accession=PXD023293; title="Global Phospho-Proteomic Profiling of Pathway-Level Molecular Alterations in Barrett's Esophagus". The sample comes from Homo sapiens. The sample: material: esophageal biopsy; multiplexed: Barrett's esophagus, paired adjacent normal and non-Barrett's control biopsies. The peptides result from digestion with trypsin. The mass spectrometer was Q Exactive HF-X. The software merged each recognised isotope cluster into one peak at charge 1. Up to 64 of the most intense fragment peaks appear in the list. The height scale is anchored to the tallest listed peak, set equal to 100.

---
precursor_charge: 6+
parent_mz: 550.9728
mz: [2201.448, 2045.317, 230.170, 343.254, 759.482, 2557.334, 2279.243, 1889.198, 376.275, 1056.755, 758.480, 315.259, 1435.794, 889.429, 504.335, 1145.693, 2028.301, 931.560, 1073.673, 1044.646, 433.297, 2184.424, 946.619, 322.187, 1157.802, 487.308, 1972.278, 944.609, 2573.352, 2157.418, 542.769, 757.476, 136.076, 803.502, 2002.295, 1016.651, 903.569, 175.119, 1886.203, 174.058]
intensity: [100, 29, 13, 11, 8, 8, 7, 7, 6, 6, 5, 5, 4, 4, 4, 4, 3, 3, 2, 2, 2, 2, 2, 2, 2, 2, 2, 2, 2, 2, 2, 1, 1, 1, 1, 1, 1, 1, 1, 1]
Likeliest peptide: [+229.1629]-K[+229.1629]SVEDRFDQQK[+229.1629]NDYDQLQK[+229.1629]
Posterior probability: 60%
Neutral mass: 3299.793 Da
Annotation: 376.275: y1 +K[+229.1629]; 504.335: y2 +Q; 1435.794: b8; 487.308: y2-NH3; 136.076: Imm-Y; 230.170: tag ion